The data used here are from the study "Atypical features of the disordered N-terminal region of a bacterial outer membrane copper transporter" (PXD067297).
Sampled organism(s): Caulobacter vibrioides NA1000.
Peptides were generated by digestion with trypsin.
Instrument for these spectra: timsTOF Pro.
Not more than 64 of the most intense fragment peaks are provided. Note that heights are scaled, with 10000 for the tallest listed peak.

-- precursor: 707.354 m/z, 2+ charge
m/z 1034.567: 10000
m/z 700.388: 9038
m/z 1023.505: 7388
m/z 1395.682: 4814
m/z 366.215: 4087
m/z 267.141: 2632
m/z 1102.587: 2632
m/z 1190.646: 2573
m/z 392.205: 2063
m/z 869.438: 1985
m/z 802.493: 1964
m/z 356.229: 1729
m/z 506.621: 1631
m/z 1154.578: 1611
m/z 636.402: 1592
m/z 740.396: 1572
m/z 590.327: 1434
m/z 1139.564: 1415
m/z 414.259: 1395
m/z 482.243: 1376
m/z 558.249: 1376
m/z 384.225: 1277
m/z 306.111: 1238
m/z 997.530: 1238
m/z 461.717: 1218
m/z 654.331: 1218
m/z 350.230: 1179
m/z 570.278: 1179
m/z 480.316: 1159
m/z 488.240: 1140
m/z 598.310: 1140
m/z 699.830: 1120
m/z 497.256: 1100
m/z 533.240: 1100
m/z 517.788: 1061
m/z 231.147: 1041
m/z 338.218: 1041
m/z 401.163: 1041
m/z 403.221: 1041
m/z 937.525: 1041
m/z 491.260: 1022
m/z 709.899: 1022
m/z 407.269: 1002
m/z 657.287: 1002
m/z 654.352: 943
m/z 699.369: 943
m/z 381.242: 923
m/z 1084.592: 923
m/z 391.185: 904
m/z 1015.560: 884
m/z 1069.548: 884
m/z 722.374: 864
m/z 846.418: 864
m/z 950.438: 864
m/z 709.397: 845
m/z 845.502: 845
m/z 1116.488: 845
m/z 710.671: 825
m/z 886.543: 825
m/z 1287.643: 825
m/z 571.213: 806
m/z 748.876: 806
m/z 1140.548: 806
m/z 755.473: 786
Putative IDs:
  KFDPADFEGFLK	90%
Formula: C68H96N14O19
Bonds covered: 4 of 11
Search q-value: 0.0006
Protein's organism: Caulobacter vibrioides
Precursor neutral mass: 1412.693 Da
Residues the ladder does not order: K1-D3, P4-D6, F7-E8, F10-K12
Marked peaks:
m/z 407.269: y3
m/z 657.287: b6-NH3
m/z 722.374: y6-H2O
m/z 740.396: y6
m/z 950.438: b8
m/z 1023.505: y9